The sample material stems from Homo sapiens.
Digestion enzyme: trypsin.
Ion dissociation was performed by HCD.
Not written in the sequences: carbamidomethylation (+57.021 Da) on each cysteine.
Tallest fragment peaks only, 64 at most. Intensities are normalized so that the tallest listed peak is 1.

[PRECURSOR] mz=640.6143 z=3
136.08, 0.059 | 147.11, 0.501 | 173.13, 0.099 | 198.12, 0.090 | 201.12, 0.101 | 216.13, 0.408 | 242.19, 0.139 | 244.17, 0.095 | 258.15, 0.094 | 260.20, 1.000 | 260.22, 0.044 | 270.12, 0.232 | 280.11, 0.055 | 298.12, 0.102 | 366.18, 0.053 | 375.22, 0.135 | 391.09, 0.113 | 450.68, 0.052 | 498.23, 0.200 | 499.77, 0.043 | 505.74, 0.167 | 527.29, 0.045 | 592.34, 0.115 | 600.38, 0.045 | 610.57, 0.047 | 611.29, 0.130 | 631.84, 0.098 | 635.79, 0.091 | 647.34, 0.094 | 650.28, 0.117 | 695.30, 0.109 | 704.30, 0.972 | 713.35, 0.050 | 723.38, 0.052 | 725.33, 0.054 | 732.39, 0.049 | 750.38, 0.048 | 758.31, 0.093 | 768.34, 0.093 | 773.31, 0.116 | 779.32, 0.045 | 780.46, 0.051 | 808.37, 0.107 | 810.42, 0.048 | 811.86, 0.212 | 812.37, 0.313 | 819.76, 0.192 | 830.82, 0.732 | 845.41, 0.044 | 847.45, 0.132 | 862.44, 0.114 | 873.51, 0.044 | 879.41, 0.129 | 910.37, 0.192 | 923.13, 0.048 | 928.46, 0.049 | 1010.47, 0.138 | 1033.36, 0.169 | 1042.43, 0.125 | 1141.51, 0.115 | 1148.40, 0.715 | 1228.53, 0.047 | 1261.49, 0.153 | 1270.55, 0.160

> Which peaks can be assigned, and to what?
y1 +K: 147.11
y2 +L: 260.20
y3 +D: 375.22
y5 +CD: 650.28
y6 +E: 779.32
y7 +M: 910.37
y11(2+): 704.30
y12(2+) +K: 768.34
y13(2+) +S: 811.86
b2 +[Gln->pyro-Glu]-QW: 298.12
b8: 1010.47
b8(2+): 505.74
b9 +M: 1141.51
b10 +E: 1270.55
b10(2+): 635.79
b12(2+) +CD: 773.31
b13(2+) +D: 830.82
y2-18: 242.19
y11-18(2+): 695.30
b2-18: 280.11
a2: 270.12
int SK-18: 198.12
int SK: 216.13
int CDD: 391.09
int PRED: 498.23
int PREDME: 758.31
y13(2+) isotope: 812.37

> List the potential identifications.
[Gln->pyro-Glu]-QWSKPREDMECDDLK 0.99

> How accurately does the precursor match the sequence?
Theoretical m/z 640.6136; mass error +1.1 ppm.

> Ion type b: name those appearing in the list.
b2, b8, b9, b10, b12 and b13.